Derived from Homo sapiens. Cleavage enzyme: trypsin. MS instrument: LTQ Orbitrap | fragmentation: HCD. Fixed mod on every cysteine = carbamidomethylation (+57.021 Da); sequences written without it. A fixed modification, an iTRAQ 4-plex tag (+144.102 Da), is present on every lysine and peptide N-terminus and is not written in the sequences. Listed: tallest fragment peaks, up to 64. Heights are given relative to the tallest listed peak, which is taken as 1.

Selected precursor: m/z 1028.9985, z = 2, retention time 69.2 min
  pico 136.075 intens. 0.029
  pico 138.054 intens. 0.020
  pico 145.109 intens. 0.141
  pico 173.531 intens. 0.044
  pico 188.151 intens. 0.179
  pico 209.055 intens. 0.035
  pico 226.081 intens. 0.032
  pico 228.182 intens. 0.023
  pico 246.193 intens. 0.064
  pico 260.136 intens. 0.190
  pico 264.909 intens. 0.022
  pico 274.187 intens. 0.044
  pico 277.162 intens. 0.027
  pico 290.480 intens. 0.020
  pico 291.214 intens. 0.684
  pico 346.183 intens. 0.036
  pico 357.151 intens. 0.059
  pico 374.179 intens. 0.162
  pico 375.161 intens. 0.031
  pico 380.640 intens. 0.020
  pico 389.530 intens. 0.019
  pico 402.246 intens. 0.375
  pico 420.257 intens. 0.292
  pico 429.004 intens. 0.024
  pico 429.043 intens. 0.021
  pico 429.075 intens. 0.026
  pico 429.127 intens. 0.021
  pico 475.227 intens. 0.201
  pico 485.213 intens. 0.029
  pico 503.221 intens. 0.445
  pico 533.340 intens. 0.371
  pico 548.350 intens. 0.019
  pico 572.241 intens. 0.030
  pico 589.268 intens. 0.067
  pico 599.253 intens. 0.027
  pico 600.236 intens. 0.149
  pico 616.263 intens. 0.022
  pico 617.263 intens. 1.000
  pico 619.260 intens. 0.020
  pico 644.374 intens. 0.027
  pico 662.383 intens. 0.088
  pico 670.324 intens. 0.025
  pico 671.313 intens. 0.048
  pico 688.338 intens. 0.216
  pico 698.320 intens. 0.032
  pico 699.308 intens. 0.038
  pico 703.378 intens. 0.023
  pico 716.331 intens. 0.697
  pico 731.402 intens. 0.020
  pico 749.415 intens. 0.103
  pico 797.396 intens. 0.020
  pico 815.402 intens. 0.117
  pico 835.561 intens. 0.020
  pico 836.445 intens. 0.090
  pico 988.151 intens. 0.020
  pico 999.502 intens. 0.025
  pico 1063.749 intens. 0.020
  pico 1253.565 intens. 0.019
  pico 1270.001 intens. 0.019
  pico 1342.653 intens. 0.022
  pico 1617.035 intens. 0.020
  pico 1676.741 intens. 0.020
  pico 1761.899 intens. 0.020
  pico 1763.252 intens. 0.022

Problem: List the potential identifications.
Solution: DNENVVNEYSSELEK
Posterior probability: 99%

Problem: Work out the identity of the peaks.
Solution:
* 291.21 = y1
* 420.26 = y2
* 533.34 = y3
* 662.38 = y4
* 749.42 = y5
* 836.45 = y6
* 999.50 = y7
* 260.14 = b1
* 374.18 = b2
* 503.22 = b3
* 617.26 = b4
* 716.33 = b5
* 815.40 = b6
* 274.19 = y1-NH3
* 402.25 = y2-H2O
* 644.37 = y4-H2O
* 731.40 = y5-H2O
* 357.15 = b2-NH3
* 485.21 = b3-H2O
* 599.25 = b4-H2O
* 600.24 = b4-NH3
* 698.32 = b5-H2O
* 699.31 = b5-NH3
* 797.40 = b6-H2O
* 346.18 = a2
* 475.23 = a3
* 589.27 = a4
* 688.34 = a5
* 136.08 = immonium Y
* 145.11 = cleaved tag